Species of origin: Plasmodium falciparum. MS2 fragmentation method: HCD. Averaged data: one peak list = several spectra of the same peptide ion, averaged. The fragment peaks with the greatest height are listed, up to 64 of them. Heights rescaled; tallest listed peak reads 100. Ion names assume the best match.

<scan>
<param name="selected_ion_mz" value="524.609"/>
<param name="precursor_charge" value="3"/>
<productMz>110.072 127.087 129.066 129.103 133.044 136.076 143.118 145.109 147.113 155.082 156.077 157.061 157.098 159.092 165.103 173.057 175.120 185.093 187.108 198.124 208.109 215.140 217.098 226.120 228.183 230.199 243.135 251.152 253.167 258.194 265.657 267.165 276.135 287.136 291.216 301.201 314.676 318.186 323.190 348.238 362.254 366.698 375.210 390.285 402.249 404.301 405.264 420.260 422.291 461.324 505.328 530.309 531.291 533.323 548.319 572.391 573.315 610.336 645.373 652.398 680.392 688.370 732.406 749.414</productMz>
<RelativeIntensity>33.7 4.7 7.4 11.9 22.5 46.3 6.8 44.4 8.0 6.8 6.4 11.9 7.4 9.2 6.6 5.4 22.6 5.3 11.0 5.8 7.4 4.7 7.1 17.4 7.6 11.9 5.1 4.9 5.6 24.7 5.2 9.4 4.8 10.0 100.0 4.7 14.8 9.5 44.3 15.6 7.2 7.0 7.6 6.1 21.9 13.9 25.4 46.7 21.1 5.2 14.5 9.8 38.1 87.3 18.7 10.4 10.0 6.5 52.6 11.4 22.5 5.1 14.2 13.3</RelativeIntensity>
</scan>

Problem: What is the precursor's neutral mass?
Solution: First m/z − 1.00728, then × 3: 1570.805 Da.

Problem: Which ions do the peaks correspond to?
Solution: 291.216 -> y1; 420.260 -> y2; 548.319 -> y3; 645.373 -> y4; 323.190 -> y4^2; 732.406 -> y5; 258.194 -> b1; 405.264 -> b2; 533.323 -> b3; 680.392 -> b4; 402.249 -> y2-H2O; 530.309 -> y3-H2O; 531.291 -> y3-NH3; 265.657 -> y3-H2O^2; 314.676 -> y4-NH3^2; 230.199 -> a1; 505.328 -> a3; 652.398 -> a4; 157.098 -> int. SP-CO; 185.093 -> int. SP; 198.124 -> int. PQ-CO; 226.120 -> int. PQ; 276.135 -> int. FQ; 133.044 -> imm. C(cam); 145.109 -> intact tag

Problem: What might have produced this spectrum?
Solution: [+144.1021]-LFQFC[+57.0215]SPQEK[+144.1021] - 0.99